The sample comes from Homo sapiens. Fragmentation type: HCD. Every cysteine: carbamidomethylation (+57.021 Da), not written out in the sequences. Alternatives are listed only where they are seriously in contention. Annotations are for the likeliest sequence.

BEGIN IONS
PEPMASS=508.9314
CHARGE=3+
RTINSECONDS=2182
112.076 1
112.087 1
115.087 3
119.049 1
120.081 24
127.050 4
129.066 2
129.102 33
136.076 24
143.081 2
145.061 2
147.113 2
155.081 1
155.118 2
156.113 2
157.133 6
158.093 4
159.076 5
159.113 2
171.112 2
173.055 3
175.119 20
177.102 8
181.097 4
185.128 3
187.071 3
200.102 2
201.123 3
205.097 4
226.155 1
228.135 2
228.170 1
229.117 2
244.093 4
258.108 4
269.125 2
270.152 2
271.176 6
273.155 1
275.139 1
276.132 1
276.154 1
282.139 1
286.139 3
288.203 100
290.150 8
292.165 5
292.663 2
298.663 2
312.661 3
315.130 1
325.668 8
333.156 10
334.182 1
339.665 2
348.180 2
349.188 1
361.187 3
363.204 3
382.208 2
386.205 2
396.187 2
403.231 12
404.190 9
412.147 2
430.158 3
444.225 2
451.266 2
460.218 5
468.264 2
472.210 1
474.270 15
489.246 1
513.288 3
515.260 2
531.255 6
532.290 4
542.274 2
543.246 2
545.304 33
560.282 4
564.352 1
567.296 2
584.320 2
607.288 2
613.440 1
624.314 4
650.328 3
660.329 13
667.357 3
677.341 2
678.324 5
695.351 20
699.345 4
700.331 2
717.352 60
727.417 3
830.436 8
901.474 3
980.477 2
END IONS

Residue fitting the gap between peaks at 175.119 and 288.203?
Delta = 113.084; match: leucine or isoleucine (L/I) (residue mass 113.084).

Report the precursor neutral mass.
1523.772 Da, which is the difference m/z − 1.00728 multiplied by 3.

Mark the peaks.
* 175.119 = y1
* 288.203 = y2
* 403.231 = y3
* 474.270 = y4
* 545.304 = y5
* 273.155 = y5^2
* 660.329 = y6
* 717.352 = y7
* 830.436 = y8
* 901.474 = y9
* 292.165 = b2
* 349.188 = b3
* 624.314 = b5
* 312.661 = b5^2
* 695.351 = b6
* 348.180 = b6^2
* 980.477 = b9
* 158.093 = y1-NH3
* 271.176 = y2-NH3
* 386.205 = y3-NH3
* 699.345 = y7-H2O
* 700.331 = y7-NH3
* 275.139 = b2-NH3
* 607.288 = b5-NH3
* 677.341 = b6-H2O
* 678.324 = b6-NH3
* 339.665 = b6-NH3^2
* 667.357 = a6
* 115.087 = int(AA-CO)
* 143.081 = int(AA)
* 145.061 = int(GD-CO)
* 157.133 = int(AL-CO)
* 159.076 = int(DA-CO)
* 171.112 = int(LG)
* 173.055 = int(GD)
* 177.102 = int(GF-CO)
* 185.128 = int(AL)
* 187.071 = int(DA)
* 200.102 = int(QA)
* 201.123 = int(DI-CO)
* 205.097 = int(GF)
* 229.117 = int(DI)
* 244.093 = int(GDA)
* 258.108 = int(DAA)
* 276.132 = int(FQ)
* 286.139 = int(LGD)
* 315.130 = int(GDAA)
* 333.156 = int(GFQ)
* 404.190 = int(GFQA)
* 112.087 = imm. R-NH3
* 120.081 = imm. F
* 136.076 = imm. Y

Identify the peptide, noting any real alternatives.
- YKGFQALGDAADIR | 0.98

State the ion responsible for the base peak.
That's y2 at m/z 288.203, in other words the last 2 residues (IR), charge 1+.

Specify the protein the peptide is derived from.
Metalloproteinase inhibitor 1 (TIMP1, P01033), residues 69 to 82.

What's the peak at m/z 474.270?
That's y4 at m/z 474.270, in other words the last 4 residues (ADIR), charge 1+.

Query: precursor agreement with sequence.
That is an error of -0.6 ppm, since the calculated m/z is 508.9317.